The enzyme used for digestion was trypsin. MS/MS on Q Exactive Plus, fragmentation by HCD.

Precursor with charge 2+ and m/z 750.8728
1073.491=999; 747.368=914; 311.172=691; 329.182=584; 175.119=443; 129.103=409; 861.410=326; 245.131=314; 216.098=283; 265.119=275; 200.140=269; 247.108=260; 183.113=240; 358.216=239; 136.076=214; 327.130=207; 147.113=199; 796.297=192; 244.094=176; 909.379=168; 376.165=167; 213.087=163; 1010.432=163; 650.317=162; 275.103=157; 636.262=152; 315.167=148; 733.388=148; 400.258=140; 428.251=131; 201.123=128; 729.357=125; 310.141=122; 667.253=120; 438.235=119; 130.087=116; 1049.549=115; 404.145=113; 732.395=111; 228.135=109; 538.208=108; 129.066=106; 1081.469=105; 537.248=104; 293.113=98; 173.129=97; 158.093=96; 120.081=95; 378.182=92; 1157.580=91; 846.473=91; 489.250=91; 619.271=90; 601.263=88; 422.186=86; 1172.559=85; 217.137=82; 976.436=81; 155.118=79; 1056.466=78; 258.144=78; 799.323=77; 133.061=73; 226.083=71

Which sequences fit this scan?
1) LSQVPDNPPDYQK (0.99)

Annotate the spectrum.
129.103 y1-H2O | 130.087 y1-NH3 | 136.076 Y immonium | 147.113 y1 | 173.129 a2 | 183.113 b2-H2O | 200.140 internal QV-CO | 201.123 b2 | 213.087 internal PD | 216.098 internal SQ | 228.135 internal QV | 258.144 y2-NH3 | 310.141 internal PPD | 311.172 b3-H2O | 315.167 internal SQV | 327.130 internal PDN | 329.182 b3 | 400.258 a4 | 428.251 b4 | 438.235 y3 | 537.248 y9^2 | 601.263 internal PPDYQ | 636.262 internal PDNPPD | 650.317 y5 | 729.357 y6-H2O | 747.368 y6 | 861.410 y7 | 976.436 y8 | 1056.466 y9-NH3 | 1073.491 y9 | 1172.559 y10
Probably mixed in: EYEATLEEC(cam)C(cam)AK (2+), giving 293.113 b2 | 378.182 y3 | 538.208 y4 | 667.253 y5 | 796.297 y6 | 909.379 y7 | 1010.432 y8 | 1081.469 y9